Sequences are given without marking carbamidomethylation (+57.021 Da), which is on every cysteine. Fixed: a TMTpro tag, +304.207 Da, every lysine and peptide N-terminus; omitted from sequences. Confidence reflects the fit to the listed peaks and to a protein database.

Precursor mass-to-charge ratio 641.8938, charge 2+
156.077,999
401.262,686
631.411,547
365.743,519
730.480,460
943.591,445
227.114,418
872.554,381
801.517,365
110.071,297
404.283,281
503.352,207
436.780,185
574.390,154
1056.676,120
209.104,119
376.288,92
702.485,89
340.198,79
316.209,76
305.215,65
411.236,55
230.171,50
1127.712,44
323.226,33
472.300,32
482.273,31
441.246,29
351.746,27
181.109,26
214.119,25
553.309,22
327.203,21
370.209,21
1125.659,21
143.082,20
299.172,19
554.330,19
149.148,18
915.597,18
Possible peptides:
  VVAGVAAALAH 0.99
Mass error: +0.1 ppm
Matched intensity: 76%
Bonds covered: 10 of 10
Measured neutral mass: 1281.773 Da
Termini: one end was not made by the enzyme
Residues whose order the peaks leave open: none
What each peak is:
110.071: imm(H)
143.082: internal AA
156.077: y1
209.104: y2-H2O
214.119: internal AAA
227.114: y2
299.172: internal AGVA
305.215: cleaved tag
327.203: internal VAGV
340.198: y3
376.288: a1
404.283: b1
411.236: y4
482.273: y5
503.352: b2
553.309: y6
574.390: b3
631.411: b4
702.485: a5
730.480: b5
801.517: b6
872.554: b7
915.597: a8
943.591: b8
1056.676: b9
1127.712: b10

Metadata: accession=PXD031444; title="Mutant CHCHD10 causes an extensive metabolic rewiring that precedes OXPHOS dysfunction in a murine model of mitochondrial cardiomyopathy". In terms of species, the sample is from Mus musculus. Peptides were produced with trypsin as the protease. The spectra come from Orbitrap Fusion Lumos, and fragmentation was by HCD.